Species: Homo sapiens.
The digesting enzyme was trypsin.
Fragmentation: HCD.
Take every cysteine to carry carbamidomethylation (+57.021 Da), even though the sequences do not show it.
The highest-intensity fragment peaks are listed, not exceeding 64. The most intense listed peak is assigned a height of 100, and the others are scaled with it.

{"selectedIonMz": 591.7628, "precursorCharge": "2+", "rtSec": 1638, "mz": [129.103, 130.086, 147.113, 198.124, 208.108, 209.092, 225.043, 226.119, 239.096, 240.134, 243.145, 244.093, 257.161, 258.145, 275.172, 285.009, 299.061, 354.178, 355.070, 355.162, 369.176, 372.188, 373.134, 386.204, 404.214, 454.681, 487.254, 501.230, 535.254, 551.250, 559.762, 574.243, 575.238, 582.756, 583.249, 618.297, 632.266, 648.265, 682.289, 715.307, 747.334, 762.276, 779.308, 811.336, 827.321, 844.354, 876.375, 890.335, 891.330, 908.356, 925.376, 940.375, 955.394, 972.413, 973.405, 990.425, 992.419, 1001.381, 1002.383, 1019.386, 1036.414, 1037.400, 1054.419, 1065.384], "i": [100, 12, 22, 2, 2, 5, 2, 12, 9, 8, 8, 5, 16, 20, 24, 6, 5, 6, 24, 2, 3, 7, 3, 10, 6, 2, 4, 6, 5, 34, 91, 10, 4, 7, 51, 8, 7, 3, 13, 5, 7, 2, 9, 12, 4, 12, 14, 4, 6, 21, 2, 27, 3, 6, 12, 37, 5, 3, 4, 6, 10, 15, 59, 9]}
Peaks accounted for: y1 +K (147.113), y2 +Q (275.172), y3 +E (404.214), y4 +M (535.254), y5 +M(ox) (682.289), y6 +E (811.336), y7 +E (940.375), y8 +N (1054.419), b2 +KN (243.145), b3 +E (372.188), b4 +E (501.230), b5 +M(ox) (648.265), b6 +M (779.308), b7 +E (908.356), b7^2 (454.681), b8 +Q (1036.414), y1-H2O (129.103), y1-NH3 (130.086), y2-H2O (257.161), y2-NH3 (258.145), y3-H2O (386.204), y5-CH4SO (618.297), y6-CH4SO (747.334), y7-CH4SO (876.375), y8-CH4SO (990.425), y8-NH3 (1037.400), b2-NH3 (226.119), b3-H2O (354.178), b3-NH3 (355.162), b6-CH4SO (715.307), b6-NH3 (762.276), b7-CH4SO (844.354), b7-H2O (890.335), b7-NH3 (891.330), b8-CH4SO (972.413), b8-NH3 (1019.386), p-CH4SO^2 (559.762), p-H2O^2 (582.756), p-NH3^2 (583.249), internal-NE (244.093), internal-NEE (373.134)
Proposed peptides:
#1 KNEEM(ox)MEQK | likely, 80%
#2 KNEEMM(ox)EQK | long shot, 20%
The site of the modification is ambiguous.
Source protein: Guanylate-binding protein 2 (GBP2, P32456) | Residues: 510-518 | Measured neutral mass: 1181.511 Da